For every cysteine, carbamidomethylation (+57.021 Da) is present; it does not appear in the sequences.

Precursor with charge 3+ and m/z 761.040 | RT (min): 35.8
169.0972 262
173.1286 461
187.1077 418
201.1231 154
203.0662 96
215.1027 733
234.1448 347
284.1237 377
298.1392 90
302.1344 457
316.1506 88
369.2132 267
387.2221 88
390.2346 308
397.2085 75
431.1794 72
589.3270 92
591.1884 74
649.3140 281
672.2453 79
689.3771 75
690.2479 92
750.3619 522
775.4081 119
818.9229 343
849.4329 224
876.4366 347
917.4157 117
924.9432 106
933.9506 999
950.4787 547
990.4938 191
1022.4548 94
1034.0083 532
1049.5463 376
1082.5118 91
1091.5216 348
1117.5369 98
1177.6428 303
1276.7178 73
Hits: {"VDSIDDSGDTVKVTVTGSDGVSK": "firm"}
Modifications: none | Intensity explained: 89% | Bond coverage: 17 of 22 | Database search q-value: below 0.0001 | Protein match: Dihydrolipoyl dehydrogenase (lpd, Q0RJR2) | Residues: 221-243 | Taxon: Frankia alni | Observed mass: 2280.098 Da | Order taken from the database: G8-D9, G17-D19, G20-V21, S22-K23
Annotation:
| m/z | ion |
|---|---|
| 173.1286 | int(SI-CO) |
| 187.1077 | a2 |
| 201.1231 | int(SI) |
| 203.0662 | int(DS) |
| 215.1027 | b2 |
| 234.1448 | y2 |
| 284.1237 | b3-H2O |
| 298.1392 | int(DSI-H2O) |
| 302.1344 | b3 |
| 316.1506 | int(DSI) |
| 390.2346 | y4 |
| 397.2085 | b4-H2O |
| 431.1794 | int(DSID) |
| 589.3270 | y12++ |
| 649.3140 | y7 |
| 689.3771 | y14++ |
| 750.3619 | y8 |
| 775.4081 | y16++ |
| 818.9229 | y17++ |
| 849.4329 | y9 |
| 876.4366 | y18++ |
| 924.9432 | y19-H2O++ |
| 933.9506 | y19++ |
| 950.4787 | y10 |
| 990.4938 | y20++ |
| 1034.0083 | y21++ |
| 1049.5463 | y11 |
| 1082.5118 | y22-H2O++ |
| 1091.5216 | y22++ |
| 1177.6428 | y12 |
| 1276.7178 | y13 |

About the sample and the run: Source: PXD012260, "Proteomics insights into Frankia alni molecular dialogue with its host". The sample is from Frankia alni ACN14a. Recorded for this sample: strain: ACN14a. The proteins had been digested by trypsin. Measured on Q Exactive.